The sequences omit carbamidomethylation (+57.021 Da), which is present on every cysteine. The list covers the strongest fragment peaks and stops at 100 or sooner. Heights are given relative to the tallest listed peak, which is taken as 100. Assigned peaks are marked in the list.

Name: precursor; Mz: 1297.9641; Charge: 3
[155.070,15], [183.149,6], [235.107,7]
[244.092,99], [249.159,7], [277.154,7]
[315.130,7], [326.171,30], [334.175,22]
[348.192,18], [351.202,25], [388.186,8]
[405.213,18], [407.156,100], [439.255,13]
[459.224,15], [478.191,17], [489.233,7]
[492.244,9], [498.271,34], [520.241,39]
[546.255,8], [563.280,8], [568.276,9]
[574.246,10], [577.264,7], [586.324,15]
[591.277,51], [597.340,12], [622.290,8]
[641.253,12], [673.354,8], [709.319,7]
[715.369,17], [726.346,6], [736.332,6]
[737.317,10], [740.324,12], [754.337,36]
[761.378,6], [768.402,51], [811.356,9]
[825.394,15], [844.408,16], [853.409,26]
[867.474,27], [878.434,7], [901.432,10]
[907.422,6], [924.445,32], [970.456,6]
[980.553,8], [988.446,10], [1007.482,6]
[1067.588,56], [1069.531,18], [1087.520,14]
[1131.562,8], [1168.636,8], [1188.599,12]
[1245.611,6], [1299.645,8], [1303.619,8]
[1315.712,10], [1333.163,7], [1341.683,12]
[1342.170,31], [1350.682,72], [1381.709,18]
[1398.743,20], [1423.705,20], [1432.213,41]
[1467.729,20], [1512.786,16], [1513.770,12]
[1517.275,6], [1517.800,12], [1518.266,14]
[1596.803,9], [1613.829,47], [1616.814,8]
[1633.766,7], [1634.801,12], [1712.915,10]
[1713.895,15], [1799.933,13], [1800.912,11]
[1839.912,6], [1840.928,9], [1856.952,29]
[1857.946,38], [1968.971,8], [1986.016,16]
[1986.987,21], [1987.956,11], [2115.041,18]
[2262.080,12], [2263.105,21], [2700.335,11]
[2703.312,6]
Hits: unidentified
Neutral mass: 3890.870 Da

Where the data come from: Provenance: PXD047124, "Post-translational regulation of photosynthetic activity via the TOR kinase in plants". The sample was obtained from Nicotiana benthamiana. The peptides come from proteins digested with trypsin. Recorded with HCD fragmentation (instrument: Q Exactive).